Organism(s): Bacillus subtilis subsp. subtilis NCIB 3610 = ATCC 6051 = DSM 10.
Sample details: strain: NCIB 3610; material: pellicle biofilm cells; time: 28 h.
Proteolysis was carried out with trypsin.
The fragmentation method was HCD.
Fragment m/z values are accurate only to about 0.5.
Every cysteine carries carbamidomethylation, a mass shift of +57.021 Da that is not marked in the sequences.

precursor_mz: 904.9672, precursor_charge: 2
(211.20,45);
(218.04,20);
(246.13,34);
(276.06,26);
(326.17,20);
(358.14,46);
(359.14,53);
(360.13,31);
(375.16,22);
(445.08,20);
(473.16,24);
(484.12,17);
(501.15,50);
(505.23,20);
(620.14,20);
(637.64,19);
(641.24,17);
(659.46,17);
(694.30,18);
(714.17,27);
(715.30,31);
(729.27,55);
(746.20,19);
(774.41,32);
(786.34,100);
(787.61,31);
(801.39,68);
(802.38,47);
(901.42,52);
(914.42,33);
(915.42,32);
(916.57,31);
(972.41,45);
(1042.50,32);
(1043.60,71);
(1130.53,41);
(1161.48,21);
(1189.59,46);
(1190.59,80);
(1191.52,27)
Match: FDPLFFQISPLEAER (very high)
Formula: C86H125N19O24
Monoisotopic mass: 1807.9145 Da
Matched intensity: 26%
Source protein: Polyketide synthase PksM (pksM, P40872)
Position in protein: 2389-2403
Protein's organism: Bacillus subtilis
Matched peaks: y3 = 375.16, y6 = 714.17, y7 = 801.39, y8 = 914.42, y9 = 1042.50, y10 = 1189.59, y13 2+ = 774.41, b4 = 473.16, b5 = 620.14, y3-NH3 = 358.14, a4 = 445.08